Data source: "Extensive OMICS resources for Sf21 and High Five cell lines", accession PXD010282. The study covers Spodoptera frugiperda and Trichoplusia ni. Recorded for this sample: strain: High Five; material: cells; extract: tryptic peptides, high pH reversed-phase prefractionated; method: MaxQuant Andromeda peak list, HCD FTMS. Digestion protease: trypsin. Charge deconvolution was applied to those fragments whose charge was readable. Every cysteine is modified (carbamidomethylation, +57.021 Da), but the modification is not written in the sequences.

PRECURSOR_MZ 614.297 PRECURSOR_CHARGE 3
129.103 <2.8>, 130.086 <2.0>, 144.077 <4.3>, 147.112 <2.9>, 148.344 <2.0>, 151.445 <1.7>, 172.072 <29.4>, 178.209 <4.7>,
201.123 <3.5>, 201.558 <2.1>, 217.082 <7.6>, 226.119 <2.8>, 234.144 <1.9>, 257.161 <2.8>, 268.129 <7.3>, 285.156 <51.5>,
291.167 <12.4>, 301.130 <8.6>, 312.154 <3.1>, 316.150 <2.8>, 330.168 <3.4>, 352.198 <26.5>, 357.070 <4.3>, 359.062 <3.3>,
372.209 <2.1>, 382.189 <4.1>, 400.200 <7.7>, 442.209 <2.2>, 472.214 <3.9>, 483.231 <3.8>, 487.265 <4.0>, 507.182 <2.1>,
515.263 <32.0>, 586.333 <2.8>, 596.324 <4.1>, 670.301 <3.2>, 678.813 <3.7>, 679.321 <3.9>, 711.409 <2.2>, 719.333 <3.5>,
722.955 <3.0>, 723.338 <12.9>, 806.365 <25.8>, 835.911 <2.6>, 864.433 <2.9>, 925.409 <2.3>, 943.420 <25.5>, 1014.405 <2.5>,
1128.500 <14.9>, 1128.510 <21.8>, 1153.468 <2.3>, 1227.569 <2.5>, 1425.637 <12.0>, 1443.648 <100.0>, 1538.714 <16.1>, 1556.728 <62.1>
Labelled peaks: y1-H2O 129.10, y1-NH3 130.09, a2 144.08, y1 147.11, b2 172.07, int(IS) 201.12, int(SE) 217.08, y2 234.14, a3 257.16, b3-NH3 268.13, b3 285.16, y3 291.17, int(ISE-H2O) 312.15, int(SEV) 316.15, int(ISE) 330.17, y9^2 472.21, y13-NH3^2 670.30, y13^2 678.81, y7 719.33, y8 806.37, y9-H2O 925.41, y9 943.42, y11 1128.50, y12 1227.57, y14-H2O 1425.64, y14 1443.65, y15-H2O 1538.71, y15 1556.73
First choice: NGLISEVGQHSNNAEGSK (prob. 0.99)
PTMs: none
Elemental formula: C74H121N25O30
Intensity explained: 70%
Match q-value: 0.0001
Measured neutral mass: 1839.869 Da